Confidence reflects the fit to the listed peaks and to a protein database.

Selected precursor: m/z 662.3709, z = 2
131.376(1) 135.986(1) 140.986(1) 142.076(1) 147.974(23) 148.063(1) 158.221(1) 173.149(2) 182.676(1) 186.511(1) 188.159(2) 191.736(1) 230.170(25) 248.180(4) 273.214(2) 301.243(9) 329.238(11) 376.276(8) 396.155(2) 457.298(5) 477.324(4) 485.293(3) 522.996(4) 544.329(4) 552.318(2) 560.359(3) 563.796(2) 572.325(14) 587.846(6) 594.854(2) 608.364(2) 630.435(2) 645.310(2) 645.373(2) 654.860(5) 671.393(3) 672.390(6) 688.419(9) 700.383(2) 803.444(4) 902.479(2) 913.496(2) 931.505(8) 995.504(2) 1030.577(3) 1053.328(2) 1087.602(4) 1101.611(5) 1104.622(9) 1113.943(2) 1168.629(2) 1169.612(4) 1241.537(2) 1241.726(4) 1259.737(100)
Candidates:
1) (tmt)-VQDQM(ox)TK(tmt) 0.99
Molecular formula: C50[13C]8H100N12[15N]2O18S; Calculated monoisotopic mass: 1322.7270 Da; Mass error: +0.2 ppm; Share of listed intensity explained: 35%; Cleavages seen: 6 of 6; Species: Canis lupus; Measured neutral mass: 1322.727 Da
Peak identities:
y1	376.28
y2	477.32
y6	995.50
b1	329.24
b2	457.30
b3	572.33
b4	700.38
y3-64	560.36
y4-64	688.42
y5-64	803.44
y6-64	931.51
a1	301.24
a3	544.33
a4	672.39
cleaved tag	230.17

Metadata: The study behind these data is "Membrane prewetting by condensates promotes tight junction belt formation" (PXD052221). The sample derives from Canis lupus familiaris. Sample details: strain: MDCK-II. Cleaved with trypsin. For these measurements the instrument was Orbitrap Fusion Lumos.